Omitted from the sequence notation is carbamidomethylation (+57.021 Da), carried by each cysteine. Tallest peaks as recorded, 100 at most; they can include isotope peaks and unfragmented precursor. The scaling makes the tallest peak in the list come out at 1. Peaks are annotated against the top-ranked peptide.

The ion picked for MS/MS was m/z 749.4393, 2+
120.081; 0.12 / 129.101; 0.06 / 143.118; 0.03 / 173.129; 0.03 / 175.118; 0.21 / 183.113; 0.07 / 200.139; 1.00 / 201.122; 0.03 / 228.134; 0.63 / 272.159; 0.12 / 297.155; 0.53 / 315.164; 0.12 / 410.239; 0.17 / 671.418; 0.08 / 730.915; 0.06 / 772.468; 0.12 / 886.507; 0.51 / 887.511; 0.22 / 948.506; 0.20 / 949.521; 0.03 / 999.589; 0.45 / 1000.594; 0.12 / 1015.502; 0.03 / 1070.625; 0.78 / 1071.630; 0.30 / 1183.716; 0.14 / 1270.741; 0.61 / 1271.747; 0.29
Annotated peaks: 175.118 = y1+ +R, 671.418 = y6+, 772.468 = y7+ +T, 886.507 = y8+ +N, 999.589 = y9+ +L, 1070.625 = y10+ +A, 1183.716 = y11+ +I, 1270.741 = y12+ +S, 228.134 = b2+ +NI, 315.164 = b3+ +S, 297.155 = b3-H2O+, 410.239 = b4-H2O+, 200.139 = a2+, 173.129 = int IS-CO, 183.113 = int IS-H2O, 201.122 = int IS, 272.159 = int SIA, 887.511 = y8+ iso1, 1000.594 = y9+ iso1, 1071.630 = y10+ iso1, 1271.747 = y12+ iso1
Best match: NISIALNTAQALLR [almost certain, 99%]
PTMs: none | Chemical formula: C65H116N20O20 | Precursor mass error: -2.3 ppm | Neutral mass: 1496.864 Da

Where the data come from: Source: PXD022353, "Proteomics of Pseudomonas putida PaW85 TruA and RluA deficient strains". The origin of the sample is Pseudomonas putida KT2440. The digesting enzyme was trypsin. Note that the instrument was LTQ Orbitrap XL.